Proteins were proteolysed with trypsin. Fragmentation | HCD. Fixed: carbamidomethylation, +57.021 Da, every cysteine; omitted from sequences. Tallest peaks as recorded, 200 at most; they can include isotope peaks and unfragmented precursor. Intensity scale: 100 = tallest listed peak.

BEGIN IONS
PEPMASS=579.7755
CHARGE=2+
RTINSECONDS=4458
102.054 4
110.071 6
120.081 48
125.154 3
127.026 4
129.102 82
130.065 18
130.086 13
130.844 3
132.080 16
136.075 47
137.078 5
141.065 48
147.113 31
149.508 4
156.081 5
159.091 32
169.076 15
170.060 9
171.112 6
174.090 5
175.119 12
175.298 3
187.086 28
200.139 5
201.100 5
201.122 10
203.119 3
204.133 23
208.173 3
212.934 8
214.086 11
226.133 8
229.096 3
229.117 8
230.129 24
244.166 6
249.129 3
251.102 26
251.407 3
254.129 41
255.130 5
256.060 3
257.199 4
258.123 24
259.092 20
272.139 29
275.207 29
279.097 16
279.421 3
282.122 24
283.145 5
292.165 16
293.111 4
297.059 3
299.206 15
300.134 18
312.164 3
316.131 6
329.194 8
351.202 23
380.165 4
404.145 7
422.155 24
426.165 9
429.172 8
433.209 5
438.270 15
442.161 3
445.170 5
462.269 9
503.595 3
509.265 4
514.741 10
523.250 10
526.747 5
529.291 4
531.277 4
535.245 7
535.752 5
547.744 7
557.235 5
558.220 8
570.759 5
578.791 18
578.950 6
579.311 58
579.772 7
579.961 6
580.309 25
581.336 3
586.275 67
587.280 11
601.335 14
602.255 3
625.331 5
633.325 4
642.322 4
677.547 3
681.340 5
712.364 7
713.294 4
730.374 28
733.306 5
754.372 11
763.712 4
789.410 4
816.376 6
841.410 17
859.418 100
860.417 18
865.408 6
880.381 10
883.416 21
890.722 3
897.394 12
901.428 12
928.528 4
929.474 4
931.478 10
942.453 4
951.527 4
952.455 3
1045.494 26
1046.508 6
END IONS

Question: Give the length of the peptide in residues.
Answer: 8 residues in total.

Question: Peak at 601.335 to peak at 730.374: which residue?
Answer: The residue mass of glutamate (E) is 129.043, which matches the gap of 129.039.

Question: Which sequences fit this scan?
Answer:
#1 [Acetyl]-AWEEYYKK - confident, 99%

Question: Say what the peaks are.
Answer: 102.054 is immonium E | 129.102 is y1-18 | 130.086 is y1-17 | 136.075 is immonium Y | 137.078 is immonium Y iso1 | 147.113 is y1 | 159.091 is immonium W | 257.199 is y2-18 | 272.139 is a2 | 275.207 is y2 | 282.122 is b2-18 | 300.134 is b2 | 404.145 is int EEY-18 | 422.155 is int EEY | 429.172 is b3 | 438.270 is y3 | 445.170 is int WEE | 514.741 is y7-17(2+) | 523.250 is y7(2+) | 558.220 is b4 | 579.772 is precursor(2+) | 601.335 is y4 | 712.364 is y5-18 | 730.374 is y5 | 841.410 is y6-18 | 859.418 is y6 | 860.417 is y6 iso1 | 1045.494 is y7

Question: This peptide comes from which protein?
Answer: Far upstream element-binding protein 1 (FUBP1, Q96AE4), residues 585 to 592; it is shared, with other genes numbering 1.